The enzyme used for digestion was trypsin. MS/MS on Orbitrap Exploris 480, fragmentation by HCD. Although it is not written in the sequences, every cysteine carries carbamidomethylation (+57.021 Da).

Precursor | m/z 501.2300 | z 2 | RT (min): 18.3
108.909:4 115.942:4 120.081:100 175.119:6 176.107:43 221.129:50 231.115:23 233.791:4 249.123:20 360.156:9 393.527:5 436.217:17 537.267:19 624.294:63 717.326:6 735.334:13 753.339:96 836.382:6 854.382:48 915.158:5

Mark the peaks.
Imm-F 120.081
y1+ 175.119
a2+ 221.129
b2-H2O+ 231.115
b2+ 249.123
b3-H2O+ 360.156
y4+ 436.217
y5+ 537.267
y6+ 624.294
y7-H2O+ 735.334
y7+ 753.339
y8-H2O+ 836.382
y8+ 854.382

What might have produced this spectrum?
FTESTSSSR
Confidence in the match: 0.99
Next best: none found

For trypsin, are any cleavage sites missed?
None were missed.

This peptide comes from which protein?
Vitellogenin domain-containing protein (RvY_01091-1, A0A1D1UL60, Ramazzottius varieornatus), residues 3137 to 3145.

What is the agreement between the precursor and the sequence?
The m/z should be 501.2304 in theory, so the error is -0.7 ppm.